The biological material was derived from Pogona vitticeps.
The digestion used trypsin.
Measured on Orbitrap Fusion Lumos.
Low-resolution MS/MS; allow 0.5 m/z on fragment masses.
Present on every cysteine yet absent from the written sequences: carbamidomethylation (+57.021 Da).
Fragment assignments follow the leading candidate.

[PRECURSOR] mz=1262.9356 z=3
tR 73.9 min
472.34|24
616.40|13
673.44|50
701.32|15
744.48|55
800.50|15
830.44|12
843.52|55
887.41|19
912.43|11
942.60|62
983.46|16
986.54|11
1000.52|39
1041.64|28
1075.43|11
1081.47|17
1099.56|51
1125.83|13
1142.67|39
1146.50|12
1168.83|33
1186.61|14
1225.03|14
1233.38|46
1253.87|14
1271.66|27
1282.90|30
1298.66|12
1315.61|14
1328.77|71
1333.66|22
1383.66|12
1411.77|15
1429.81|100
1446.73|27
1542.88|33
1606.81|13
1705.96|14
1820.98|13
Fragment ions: 472.34: y4, 616.40: y6, 673.44: y7, 744.48: y8, 843.52: y9, 942.60: y10, 1041.64: y11, 1142.67: y12, 1271.66: y13, 1328.77: y14, 1429.81: y15, 1542.88: y16, 1705.96: y17, 1820.98: y18, 830.44: b8, 887.41: b9, 1000.52: b10, 1099.56: b11, 1186.61: b12, 1333.66: b13, 1446.73: b14, 1606.81: b15, 1411.77: y15-H2O, 1081.47: b11-H2O, 1315.61: b13-H2O, 983.46: b10-NH3 or b19++
ID: IGEPSDCAGIVSFLCSSDADYITGETVVVAGGSPSRL (confidence 99%)
Modified residues: only the fixed ones | Chemical formula: C161H256N42O59S2 | Monoisotopic mass: 3785.7764 Da | Precursor mass error: +2.3 ppm | Matched intensity: 77% | Source protein: Dehydrogenase/reductase SDR family member 4-like isoform X1 (LOC110087810, A0ABM5EJ52) | Species: Pogona vitticeps | Observed mass: 3785.785 Da | Residues the ladder does not order: I1-A8, S16-A19, G32-S33, P34-L37